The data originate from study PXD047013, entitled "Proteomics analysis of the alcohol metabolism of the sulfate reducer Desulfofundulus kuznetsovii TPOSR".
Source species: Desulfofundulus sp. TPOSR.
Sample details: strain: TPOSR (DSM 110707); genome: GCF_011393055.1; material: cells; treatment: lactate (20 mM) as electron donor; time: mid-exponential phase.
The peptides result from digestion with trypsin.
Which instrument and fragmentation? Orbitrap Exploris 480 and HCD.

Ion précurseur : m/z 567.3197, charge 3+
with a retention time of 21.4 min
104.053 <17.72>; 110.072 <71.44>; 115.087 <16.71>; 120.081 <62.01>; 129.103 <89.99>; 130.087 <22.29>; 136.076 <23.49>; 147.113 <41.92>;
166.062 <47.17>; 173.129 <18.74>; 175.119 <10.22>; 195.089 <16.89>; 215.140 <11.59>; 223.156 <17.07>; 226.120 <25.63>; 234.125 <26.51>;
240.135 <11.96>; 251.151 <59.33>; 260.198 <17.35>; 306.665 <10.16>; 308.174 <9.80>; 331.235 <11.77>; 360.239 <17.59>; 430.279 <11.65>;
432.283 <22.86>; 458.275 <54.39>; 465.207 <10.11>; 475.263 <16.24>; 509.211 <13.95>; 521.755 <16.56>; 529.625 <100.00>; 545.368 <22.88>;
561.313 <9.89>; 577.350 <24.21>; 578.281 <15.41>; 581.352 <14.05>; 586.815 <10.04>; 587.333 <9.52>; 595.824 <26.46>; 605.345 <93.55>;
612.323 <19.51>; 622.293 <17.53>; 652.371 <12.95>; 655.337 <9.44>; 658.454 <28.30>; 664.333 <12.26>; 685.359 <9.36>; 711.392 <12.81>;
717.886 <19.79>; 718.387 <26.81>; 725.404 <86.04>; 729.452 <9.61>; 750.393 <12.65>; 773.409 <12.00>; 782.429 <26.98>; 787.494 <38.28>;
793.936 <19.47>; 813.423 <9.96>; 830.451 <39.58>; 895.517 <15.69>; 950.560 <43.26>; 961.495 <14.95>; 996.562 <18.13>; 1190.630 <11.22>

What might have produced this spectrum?
IHGGQEKYEIITALK, 99%

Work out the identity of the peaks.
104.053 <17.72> ?; 110.072 <71.44> immonium H; 115.087 <16.71> ?; 120.081 <62.01> ?; 129.103 <89.99> y1-H2O; 130.087 <22.29> y1-NH3; 136.076 <23.49> immonium Y; 147.113 <41.92> y1;
166.062 <47.17> ?; 173.129 <18.74> ?; 175.119 <10.22> ?; 195.089 <16.89> ?; 215.140 <11.59> ?; 223.156 <17.07> a2; 226.120 <25.63> ?; 234.125 <26.51> ?;
240.135 <11.96> ?; 251.151 <59.33> b2; 260.198 <17.35> y2; 306.665 <10.16> ?; 308.174 <9.80> b3; 331.235 <11.77> y3; 360.239 <17.59> ?; 430.279 <11.65> ?;
432.283 <22.86> y4; 458.275 <54.39> ?; 465.207 <10.11> ?; 475.263 <16.24> ?; 509.211 <13.95> ?; 521.755 <16.56> b9²⁺; 529.625 <100.00> y14³⁺; 545.368 <22.88> y5;
561.313 <9.89> parent-H2O³⁺; 577.350 <24.21> ?; 578.281 <15.41> ?; 581.352 <14.05> ?; 586.815 <10.04> ?; 587.333 <9.52> ?; 595.824 <26.46> ?; 605.345 <93.55> ?;
612.323 <19.51> ?; 622.293 <17.53> b6; 652.371 <12.95> ?; 655.337 <9.44> ?; 658.454 <28.30> y6; 664.333 <12.26> ?; 685.359 <9.36> b12²⁺; 711.392 <12.81> ?;
717.886 <19.79> ?; 718.387 <26.81> ?; 725.404 <86.04> y13²⁺; 729.452 <9.61> ?; 750.393 <12.65> b7; 773.409 <12.00> ?; 782.429 <26.98> ?; 787.494 <38.28> y7;
793.936 <19.47> y14²⁺; 813.423 <9.96> ?; 830.451 <39.58> ?; 895.517 <15.69> ?; 950.560 <43.26> y8; 961.495 <14.95> ?; 996.562 <18.13> ?; 1190.630 <11.22> ?
Probably co-isolated: RSTIFPQMIGHTLAVHDGRK (4+, m/z 566.81): y3 360.239, b4 458.275, y4 475.263, b5 605.345, y5 612.323, y6 711.392, y7 782.429, b7 830.451, y8 895.517, b8 961.495, y9 996.562